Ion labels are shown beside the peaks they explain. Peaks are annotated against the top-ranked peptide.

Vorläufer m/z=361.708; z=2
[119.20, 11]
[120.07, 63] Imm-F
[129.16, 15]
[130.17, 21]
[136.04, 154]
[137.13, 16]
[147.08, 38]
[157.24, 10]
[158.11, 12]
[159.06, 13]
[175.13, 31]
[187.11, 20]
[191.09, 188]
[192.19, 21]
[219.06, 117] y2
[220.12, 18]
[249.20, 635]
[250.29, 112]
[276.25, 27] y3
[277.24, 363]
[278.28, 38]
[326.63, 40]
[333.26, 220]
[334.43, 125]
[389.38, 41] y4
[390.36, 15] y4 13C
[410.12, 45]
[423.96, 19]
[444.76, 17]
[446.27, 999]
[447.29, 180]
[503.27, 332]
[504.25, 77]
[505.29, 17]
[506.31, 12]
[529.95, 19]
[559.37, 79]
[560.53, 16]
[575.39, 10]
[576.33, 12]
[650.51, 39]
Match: SVFLGSI [30%]; or other [70%]
Measured neutral mass: 721.401 Da

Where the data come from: The sample under study is from Mus musculus. Sample details: material: testis; treatment: anti-ASB1 immunoprecipitation; extract: immunoprecipitate, in-gel tryptic digest. Digested with trypsin. The mass spectrometer used for acquisition was LTQ Orbitrap Velos. The fragment scans are low resolution (about ±0.5 m/z).